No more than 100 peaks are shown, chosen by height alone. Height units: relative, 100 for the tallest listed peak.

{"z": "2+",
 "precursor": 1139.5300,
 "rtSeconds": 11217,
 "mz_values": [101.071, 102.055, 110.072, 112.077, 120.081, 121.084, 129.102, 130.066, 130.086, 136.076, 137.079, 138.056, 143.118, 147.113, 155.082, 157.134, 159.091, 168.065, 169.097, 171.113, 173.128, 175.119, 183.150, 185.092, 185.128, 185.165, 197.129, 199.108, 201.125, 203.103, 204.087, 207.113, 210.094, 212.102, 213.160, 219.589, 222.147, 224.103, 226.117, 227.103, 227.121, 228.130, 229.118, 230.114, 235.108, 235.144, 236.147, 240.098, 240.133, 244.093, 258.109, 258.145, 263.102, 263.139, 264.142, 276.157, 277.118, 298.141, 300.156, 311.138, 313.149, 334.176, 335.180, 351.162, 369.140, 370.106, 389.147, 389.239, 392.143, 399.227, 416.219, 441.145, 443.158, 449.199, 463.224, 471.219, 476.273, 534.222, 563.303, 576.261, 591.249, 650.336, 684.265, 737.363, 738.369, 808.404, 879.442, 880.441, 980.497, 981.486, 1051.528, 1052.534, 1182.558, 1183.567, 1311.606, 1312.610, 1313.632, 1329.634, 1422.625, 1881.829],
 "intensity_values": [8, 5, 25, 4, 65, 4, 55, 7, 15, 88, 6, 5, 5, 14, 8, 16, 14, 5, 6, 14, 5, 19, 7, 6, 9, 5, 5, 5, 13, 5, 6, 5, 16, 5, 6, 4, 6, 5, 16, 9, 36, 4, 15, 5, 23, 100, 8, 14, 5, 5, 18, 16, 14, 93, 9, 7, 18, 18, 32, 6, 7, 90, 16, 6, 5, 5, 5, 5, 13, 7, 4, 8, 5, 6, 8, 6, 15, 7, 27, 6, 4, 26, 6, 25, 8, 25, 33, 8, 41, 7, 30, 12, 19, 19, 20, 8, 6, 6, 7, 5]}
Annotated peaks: 147.113 (y1), 276.157 (y2), 389.239 (y3), 476.273 (y4), 563.303 (y5), 650.336 (y6), 737.363 (y7), 808.404 (y8), 879.442 (y9), 980.497 (y10), 1051.528 (y11), 1182.558 (y12), 1311.606 (y13), 263.139 (b2), 334.176 (b3), 129.102 (y1-H2O), 130.086 (y1-NH3), 258.145 (y2-H2O), 1422.625 (y14-NH3), 235.144 (a2), 143.118 (VA-CO internal), 157.134 (AL-CO internal), 171.113 (VA internal), 173.128 (SL-CO internal), 185.128 (AL internal), 201.125 (SL internal), 212.102 (AAS-H2O internal), 229.118 (LD internal), 230.114 (AAS internal), 235.108 (DF-CO internal), 240.098 (EQ-H2O internal), 258.109 (EQ internal), 263.102 (DF internal), 277.118 (FE internal), 300.156 (ALD internal), 389.147 (QEM internal), 392.143 (DFE internal), 399.227 (VALD internal), 534.222 (FEQE internal), 101.071 (immonium Q), 102.055 (immonium E), 120.081 (immonium F), 136.076 (immonium Y), 121.084 (immonium F M+1), 137.079 (immonium Y M+1), 236.147 (a2 M+1), 264.142 (b2 M+1), 335.180 (b3 M+1), 738.369 (y7 M+1), 880.441 (y9 M+1), 1052.534 (y11 M+1), 1183.567 (y12 M+1), 1312.610 (y13 M+1)
Top candidate: YVALDFEQEMATAASSSSLEK via the M+1 peak, 70%; or YVALDFEQ[Deamidated]EMATAASSSSLEK, 20%
A deamidated peptide is hard to tell from a heavier isotope of the unmodified one.

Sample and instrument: Species: Homo sapiens. The sample: material: peripheral blood mononuclear cells; treatment: inflammatory stimulation; extract: cytoplasmic protein fraction; method: Q Exactive, shotgun LC-MS/MS. Dissociation method: HCD.